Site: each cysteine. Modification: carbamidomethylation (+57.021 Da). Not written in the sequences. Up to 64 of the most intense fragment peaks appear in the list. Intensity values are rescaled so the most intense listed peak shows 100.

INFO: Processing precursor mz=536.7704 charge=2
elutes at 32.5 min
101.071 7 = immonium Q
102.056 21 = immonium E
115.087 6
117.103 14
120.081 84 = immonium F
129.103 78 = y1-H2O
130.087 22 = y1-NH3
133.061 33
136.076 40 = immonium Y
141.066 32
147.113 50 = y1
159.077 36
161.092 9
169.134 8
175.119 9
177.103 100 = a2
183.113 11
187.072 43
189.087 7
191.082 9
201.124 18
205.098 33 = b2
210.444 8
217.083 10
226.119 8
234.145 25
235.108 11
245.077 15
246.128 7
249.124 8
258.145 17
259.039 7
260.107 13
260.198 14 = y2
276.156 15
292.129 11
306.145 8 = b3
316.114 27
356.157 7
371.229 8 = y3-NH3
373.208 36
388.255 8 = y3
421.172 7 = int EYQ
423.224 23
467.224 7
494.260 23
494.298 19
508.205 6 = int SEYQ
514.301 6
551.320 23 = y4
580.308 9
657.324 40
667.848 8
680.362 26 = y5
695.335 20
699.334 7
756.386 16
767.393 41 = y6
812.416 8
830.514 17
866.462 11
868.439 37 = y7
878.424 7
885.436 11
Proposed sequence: GFTSEYQLK, 0.99
Molecular formula: C49H73N11O16 | Precursor mass error: +2.4 ppm | Share of listed intensity explained: 47% | Neutral mass: 1071.526 Da
Apparently also in the isolation window: ADEVYAFEK/2 at m/z 536.25, with b2 187.072, y2 276.156, b3 316.114, y3 423.224, y4 494.260, y5 657.324, y7 885.436

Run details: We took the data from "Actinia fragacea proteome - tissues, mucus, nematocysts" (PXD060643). This one is from Actinia fragacea. Experimental condition: extract: SDT buffer protein extract, trypsin digest. The proteins underwent trypsin digestion. Setup: Q Exactive HF, HCD.